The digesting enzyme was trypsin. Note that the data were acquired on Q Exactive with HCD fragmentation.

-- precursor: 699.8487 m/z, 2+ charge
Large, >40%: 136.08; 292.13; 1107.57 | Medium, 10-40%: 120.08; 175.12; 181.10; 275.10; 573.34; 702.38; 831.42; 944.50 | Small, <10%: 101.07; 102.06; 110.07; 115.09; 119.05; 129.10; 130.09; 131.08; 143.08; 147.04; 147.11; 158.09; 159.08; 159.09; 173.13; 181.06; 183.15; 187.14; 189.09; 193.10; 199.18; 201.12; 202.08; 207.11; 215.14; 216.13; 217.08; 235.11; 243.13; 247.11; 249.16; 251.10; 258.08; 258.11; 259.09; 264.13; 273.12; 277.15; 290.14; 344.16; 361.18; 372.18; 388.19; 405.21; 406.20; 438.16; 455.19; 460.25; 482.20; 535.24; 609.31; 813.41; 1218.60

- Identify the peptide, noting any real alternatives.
  YQYLEELVADR [0.99]

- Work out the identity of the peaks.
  {"175.12": "y1 +R", "290.14": "y2 +D", "361.18": "y3 +A", "460.25": "y4 +V", "573.34": "y5 +L", "702.38": "y6 +E", "831.42": "y7 +E", "944.50": "y8 +L", "1107.57": "y9 +Y", "292.13": "b2 +YQ", "455.19": "b3 +Y", "158.09": "y1-NH3", "273.12": "y2-NH3", "344.16": "y3-NH3", "813.41": "y7-H2O", "1218.60": "y10-NH3", "609.31": "y10-H2O 2+", "275.10": "b2-NH3", "438.16": "b3-NH3", "264.13": "a2", "215.14": "int(LE-CO)", "243.13": "int(LE)", "249.16": "int(YL-CO)", "259.09": "int(EE)", "277.15": "int(YL)", "372.18": "int(LEE)", "405.21": "int(QYL)", "406.20": "int(YLE)", "535.24": "int(YLEE)", "101.07": "immonium Q", "102.06": "immonium E", "136.08": "immonium Y"}

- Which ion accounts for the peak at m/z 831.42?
  The peak at m/z 831.42 belongs to y7, i.e. the last 7 residues (EELVADR), charge 1+.

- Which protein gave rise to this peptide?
  REPTOR-binding partner (REPTOR-BP, Q9VL14), residues 65 to 75.

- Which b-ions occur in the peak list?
  b2 and b3.